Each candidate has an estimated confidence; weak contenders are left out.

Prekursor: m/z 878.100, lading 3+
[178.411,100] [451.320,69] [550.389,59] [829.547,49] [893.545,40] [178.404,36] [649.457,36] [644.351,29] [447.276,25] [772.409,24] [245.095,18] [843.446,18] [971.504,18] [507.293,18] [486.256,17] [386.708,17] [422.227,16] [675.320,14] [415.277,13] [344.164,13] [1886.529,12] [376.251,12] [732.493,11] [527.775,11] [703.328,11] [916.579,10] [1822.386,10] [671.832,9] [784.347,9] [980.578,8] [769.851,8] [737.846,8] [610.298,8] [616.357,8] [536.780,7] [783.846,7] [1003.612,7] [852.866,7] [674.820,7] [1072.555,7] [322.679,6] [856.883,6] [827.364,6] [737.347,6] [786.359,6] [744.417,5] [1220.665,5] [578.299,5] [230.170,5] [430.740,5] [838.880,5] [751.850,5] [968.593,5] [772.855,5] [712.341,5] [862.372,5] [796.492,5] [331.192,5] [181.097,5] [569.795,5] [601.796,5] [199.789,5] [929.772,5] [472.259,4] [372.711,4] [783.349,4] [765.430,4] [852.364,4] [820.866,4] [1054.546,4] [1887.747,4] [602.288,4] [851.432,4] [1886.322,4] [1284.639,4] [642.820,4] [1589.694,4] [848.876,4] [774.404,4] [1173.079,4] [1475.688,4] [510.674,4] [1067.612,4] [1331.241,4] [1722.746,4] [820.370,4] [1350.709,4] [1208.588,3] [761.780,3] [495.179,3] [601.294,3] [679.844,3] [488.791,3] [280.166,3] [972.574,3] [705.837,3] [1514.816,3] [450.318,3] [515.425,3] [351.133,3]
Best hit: (+304.21)-AMHQAQTM(+15.99)EGC(+57.02)SSPM(+15.99)VVK(+304.21) [99%]
Modified residues: a TMTpro tag on the N-terminus, oxidation on M8, carbamidomethylation on C11, oxidation on M15 and a TMTpro tag on K18 | Elemental formula: C96[13C]14H184N26[15N]4O35S4 | Calculated monoisotopic mass: 2631.2774 Da | Share of listed intensity explained: 61% | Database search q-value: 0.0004 | Organism: Homo sapiens | Precursor neutral mass: 2631.278 Da | Order not fixed by the main ion series: none
Peak labels:
245.095: internal-PM(+15.99)
322.679: b3(2+)
344.164: internal-PM(+15.99)V
376.251: b1
386.708: b4(2+)
415.277: y5-CH4SO(2+)
422.227: b5(2+)
447.276: y5(2+)
451.320: y1
486.256: b6(2+)
507.293: b2
527.775: b7-H2O(2+)
536.780: b7(2+)
550.389: y2
601.294: b8-H2O(2+)
601.796: b8-H2O(2+) iso1
610.298: b8(2+)
616.357: a3
644.351: b3
649.457: y3
674.820: b9(2+)
703.328: b10(2+)
732.493: y4-CH4SO
744.417: a4
772.409: b4
783.349: b11(2+)
783.846: b11(2+) iso1
784.347: b11(2+) iso2
796.492: y4
829.547: y5-CH4SO
843.446: b5
893.545: y5
916.579: y6-CH4SO
971.504: b6
980.578: y6
1003.612: y7-CH4SO
1054.546: b7-H2O
1067.612: y7
1072.555: b7
1220.665: y9-CH4SO
1284.639: b9-CH4SO

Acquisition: Sample origin: Homo sapiens. Peptides were produced with trypsin as the protease. Instrument = Orbitrap Fusion Lumos; fragmentation = HCD.